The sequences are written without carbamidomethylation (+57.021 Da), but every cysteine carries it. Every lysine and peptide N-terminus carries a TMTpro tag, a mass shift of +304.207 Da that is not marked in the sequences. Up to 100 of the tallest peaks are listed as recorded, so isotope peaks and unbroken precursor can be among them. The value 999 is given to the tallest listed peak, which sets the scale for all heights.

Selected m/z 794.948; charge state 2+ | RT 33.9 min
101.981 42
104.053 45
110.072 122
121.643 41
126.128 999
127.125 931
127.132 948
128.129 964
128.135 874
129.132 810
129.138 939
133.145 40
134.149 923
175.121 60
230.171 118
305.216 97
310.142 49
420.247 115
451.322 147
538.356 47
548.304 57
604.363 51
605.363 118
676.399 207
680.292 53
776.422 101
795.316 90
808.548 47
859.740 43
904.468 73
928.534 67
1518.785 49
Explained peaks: 126.128 reporter ion | 127.125 reporter ion | 127.132 reporter ion | 128.129 reporter ion | 128.135 reporter ion | 129.132 reporter ion | 129.138 reporter ion | 133.145 reporter ion | 134.149 reporter ion | 305.216 whole tag | 420.247 b1 | 451.322 y1 | 538.356 y2 | 548.304 b2 | 776.422 b4 | 904.468 b5
Match: DQIDQFSK
Estimated probability: 0.98
Alternatives: none
Modified residues: only the fixed ones | Elemental formula: C58[13C]14H115N13[15N]4O22 | Calculated monoisotopic mass: 1587.8754 Da | Backbone bonds with an ion: 6 of 7 | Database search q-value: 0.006 | Protein match: Ras-related protein Rab (Rab29, E9QLQ7) | Protein positions: 137-144 | Taxon: Mus musculus | Measured neutral mass: 1587.881 Da

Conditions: Source species: Mus musculus. Experimental condition: material: medial prefrontal cortex. Cleaved with trypsin. The experiment used Orbitrap Fusion Lumos as its mass spectrometer.